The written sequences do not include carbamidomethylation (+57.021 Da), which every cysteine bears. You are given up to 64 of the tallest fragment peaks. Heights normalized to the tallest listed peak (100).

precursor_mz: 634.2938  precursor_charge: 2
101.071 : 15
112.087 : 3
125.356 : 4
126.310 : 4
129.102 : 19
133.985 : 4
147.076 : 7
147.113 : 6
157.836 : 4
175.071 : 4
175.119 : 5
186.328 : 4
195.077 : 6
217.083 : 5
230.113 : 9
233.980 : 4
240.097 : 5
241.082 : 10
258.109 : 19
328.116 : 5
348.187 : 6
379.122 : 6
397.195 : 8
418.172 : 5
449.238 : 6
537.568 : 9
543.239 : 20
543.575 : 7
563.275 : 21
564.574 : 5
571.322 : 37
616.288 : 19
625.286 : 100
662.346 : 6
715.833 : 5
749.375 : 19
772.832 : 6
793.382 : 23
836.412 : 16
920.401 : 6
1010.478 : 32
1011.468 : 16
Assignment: QESSSSVNTSNK, probability 99%
Taxon: Homo sapiens
Measured neutral mass: 1266.573 Da
Interpreted peaks: [(147.113, "y1"), (348.187, "y3"), (449.238, "y4"), (563.275, "y5"), (662.346, "y6"), (749.375, "y7"), (836.412, "y8"), (1010.478, "y10"), (258.109, "b2"), (920.401, "b9"), (129.102, "y1-H2O"), (240.097, "b2-H2O"), (241.082, "b2-NH3"), (328.116, "b3-NH3"), (101.071, "a1"), (230.113, "a2"), (625.286, "parent-H2O++"), (147.076, "SS-CO internal"), (175.071, "SS internal"), (217.083, "ES internal")]

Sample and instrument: The sample derives from Homo sapiens. Sample details: material: glioblastoma cell line cells. Note that fragmentation was by HCD.